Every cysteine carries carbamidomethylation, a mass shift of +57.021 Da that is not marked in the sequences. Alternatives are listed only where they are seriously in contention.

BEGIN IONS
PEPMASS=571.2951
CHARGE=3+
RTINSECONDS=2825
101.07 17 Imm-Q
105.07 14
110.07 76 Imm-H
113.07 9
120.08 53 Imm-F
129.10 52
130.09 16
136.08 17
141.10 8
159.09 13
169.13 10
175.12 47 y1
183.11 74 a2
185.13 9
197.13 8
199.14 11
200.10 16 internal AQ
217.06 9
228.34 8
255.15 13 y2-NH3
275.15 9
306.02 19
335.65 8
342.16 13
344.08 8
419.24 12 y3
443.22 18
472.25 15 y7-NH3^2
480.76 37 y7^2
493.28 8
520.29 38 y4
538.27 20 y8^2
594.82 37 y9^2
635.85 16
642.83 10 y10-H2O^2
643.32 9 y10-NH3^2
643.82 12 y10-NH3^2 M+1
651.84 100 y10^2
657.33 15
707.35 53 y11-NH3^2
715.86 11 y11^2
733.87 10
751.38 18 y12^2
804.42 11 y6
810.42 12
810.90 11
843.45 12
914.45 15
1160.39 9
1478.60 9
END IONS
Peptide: [-17.0265]-QVAQNLDRFHTFPR
Certainty: high
Elemental formula: C77H114N24O21; Precursor mass error: +2.6 ppm; Intensity explained: 64%; Bond coverage: 10 of 13; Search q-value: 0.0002; Protein: Delta-1-pyrroline-5-carboxylate dehydrogenase, mitochondrial (ALDH4A1, P30038); Protein positions: 297-310; Organism: Homo sapiens; Observed mass: 1710.863 Da; Stretches of unproven order: Q1-V2, F9-H10, F12-P13

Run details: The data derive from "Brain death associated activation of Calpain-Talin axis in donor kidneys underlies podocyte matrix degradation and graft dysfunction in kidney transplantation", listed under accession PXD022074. The material is from Homo sapiens. Experimental condition: run type: fraction series; material: kidney cortex biopsy, pooled; fraction: gel slice 14. Digestion enzyme: trypsin. Source instrument: Q Exactive HF.